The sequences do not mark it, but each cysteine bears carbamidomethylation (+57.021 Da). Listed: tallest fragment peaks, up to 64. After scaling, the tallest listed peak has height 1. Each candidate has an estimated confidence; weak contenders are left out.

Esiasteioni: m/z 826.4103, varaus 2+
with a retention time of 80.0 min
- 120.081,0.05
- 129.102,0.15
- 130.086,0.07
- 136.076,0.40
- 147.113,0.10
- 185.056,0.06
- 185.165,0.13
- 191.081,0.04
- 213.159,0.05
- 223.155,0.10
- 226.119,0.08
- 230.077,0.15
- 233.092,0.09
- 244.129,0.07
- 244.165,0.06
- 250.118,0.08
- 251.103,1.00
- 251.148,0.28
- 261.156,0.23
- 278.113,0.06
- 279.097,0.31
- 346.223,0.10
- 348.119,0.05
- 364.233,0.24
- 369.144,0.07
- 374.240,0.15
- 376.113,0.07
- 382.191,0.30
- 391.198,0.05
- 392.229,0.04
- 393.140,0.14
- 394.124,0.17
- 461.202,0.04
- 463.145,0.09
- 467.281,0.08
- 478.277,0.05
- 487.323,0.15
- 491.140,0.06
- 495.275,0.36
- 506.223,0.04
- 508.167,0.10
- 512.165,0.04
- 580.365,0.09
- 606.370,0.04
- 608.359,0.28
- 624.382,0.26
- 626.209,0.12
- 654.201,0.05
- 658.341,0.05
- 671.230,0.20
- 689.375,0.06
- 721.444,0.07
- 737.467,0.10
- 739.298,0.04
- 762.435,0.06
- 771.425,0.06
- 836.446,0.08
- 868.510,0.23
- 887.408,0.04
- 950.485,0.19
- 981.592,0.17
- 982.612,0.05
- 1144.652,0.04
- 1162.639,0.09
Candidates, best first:
1. DYDNYIMIHLINK: 0.99
Formula: C75H114N18O22S
Calculated mass: 1650.8076 Da
Explained intensity: 71%
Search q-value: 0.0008
Termini: one end was not made by the enzyme
Order not shown by the fragments: D1-Y2
Identified fragments:
* 251.103 = a2
* 136.076 = Y immonium
* 495.275 = internal IMIH
* 279.097 = b2
* 382.191 = internal MIH
* 251.148 = internal IH
* 624.382 = y5
* 364.233 = internal IHL
* 868.510 = y7
* 261.156 = y2
* 671.230 = b5
* 394.124 = b3
* 981.592 = y8
* 374.240 = y3
* 230.077 = internal DN
* 487.323 = y4
* 129.102 = y1-H2O
* 393.140 = internal YDN
* 508.167 = b4
* 737.467 = y6
* 147.113 = y1
* 223.155 = internal IH-CO
* 250.118 = internal NY-CO
* 244.129 = y2-NH3
* 130.086 = y1-NH3
* 376.113 = b3-H2O
* 278.113 = internal NY
* 491.140 = b4-NH3
* 478.277 = internal HLIN
* 391.198 = internal NYI
* 654.201 = b5-NH3
* 1144.652 = y9
* 506.223 = internal DNYI

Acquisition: The biological source of the sample is Mus musculus. Experimental condition: material: urine; treatment: untreated (before hormone pellet); time: 0 weeks. The digest was prepared with trypsin. Spectra were acquired by HCD fragmentation; the instrument was Q Exactive.